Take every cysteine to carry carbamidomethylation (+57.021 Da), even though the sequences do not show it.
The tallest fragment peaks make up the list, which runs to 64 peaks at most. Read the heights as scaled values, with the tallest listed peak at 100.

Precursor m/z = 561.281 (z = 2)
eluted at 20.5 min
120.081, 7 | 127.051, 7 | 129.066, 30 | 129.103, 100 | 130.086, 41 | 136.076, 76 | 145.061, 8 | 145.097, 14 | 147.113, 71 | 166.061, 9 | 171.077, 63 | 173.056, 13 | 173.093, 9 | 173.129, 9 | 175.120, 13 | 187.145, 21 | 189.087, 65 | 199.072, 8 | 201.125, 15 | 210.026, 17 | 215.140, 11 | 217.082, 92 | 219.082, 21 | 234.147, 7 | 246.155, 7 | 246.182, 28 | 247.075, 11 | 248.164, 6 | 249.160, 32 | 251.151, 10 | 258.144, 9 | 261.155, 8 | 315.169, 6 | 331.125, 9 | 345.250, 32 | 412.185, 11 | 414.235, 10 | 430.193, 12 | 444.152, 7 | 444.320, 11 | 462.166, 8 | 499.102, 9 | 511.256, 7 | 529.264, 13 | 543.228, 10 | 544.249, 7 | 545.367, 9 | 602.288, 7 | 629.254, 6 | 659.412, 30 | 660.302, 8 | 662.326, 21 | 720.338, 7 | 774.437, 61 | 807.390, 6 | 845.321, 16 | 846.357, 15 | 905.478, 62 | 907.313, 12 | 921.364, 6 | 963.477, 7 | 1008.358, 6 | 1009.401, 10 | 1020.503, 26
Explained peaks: y1-H2O at 129.103 | b2 at 217.082 | y1 at 147.113 | a2 at 189.087 | y8 at 905.478 | y7 at 774.437 | y1-NH3 at 130.086 | y3 at 345.250 | y6 at 659.412 | y2 at 246.182 | y9 at 1020.503 | internal DM-CO at 219.082 | internal TV at 201.125 | internal DNTV at 430.193 | internal DM at 247.075 | y4 at 444.320 | internal NTVV at 414.235 | y5 at 545.367 | internal DNT at 331.125 | internal TV-CO at 173.129 | b2-H2O at 199.072 | internal MDNT at 462.166 | internal NTV at 315.169
Likeliest peptide: TDMDNTVVVK - very high, 99%
PTMs: none | Formula: C46H80N12O18S | Monoisotopic mass: 1120.5434 Da | Cleavages seen: 9 of 9 | Precursor neutral mass: 1120.547 Da | Order not shown by the fragments: none

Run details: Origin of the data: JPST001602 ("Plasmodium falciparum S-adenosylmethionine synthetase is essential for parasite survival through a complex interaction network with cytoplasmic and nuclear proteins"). The sample: organism: Plasmodium falciparum; strain: NF54; extract: streptavidin pull-down of biotinylated proteins; method: nanoLC-MS/MS Orbitrap Exploris 480 DDA positive mode. Cleavage enzyme: trypsin. MS2 fragmentation method: HCD.